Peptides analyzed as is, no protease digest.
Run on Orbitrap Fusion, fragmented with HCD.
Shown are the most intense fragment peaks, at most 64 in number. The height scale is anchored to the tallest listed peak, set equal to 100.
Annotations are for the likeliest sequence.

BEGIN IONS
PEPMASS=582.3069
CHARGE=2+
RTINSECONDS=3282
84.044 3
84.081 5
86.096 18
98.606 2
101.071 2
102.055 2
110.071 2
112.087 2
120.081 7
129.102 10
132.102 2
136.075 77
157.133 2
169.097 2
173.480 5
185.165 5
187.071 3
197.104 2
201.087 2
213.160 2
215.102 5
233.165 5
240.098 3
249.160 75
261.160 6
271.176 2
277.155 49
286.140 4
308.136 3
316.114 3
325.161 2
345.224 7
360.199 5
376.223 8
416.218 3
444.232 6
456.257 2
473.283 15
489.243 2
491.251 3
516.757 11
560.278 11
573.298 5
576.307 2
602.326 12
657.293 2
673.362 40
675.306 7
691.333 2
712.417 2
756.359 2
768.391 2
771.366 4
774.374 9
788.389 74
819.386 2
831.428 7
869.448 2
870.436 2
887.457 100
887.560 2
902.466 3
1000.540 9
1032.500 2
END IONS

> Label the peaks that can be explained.
84.044 [Imm-E-H2O] | 86.096 [Imm-L/I] | 101.071 [Imm-Q] | 102.055 [Imm-E] | 112.087 [Imm-R-NH3] | 132.102 [y(1)] | 136.075 [Imm-Y] | 185.165 [int LV-CO] | 187.071 [int DA] | 201.087 [int AE] | 213.160 [int LV] | 215.102 [int VD] | 249.160 [a(2)] | 271.176 [y(2)-NH3] | 277.155 [b(2)] | 286.140 [int VDA] | 316.114 [int DAE] | 345.224 [y(3)] | 376.223 [b(3)] | 444.232 [y(8)^2+] | 456.257 [y(4)-NH3] | 473.283 [y(4)] | 491.251 [b(4)] | 516.757 [b(9)^2+] | 573.298 [prec-H2O^2+] | 602.326 [y(5)] | 673.362 [y(6)] | 691.333 [b(6)] | 771.366 [y(7)-NH3] | 788.389 [y(7)] | 819.386 [b(7)] | 869.448 [y(8)-H2O] | 870.436 [y(8)-NH3] | 887.457 [y(8)] | 1000.540 [y(9)] | 1032.500 [b(9)]

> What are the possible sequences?
* YLVDAEQGRL, probability 99%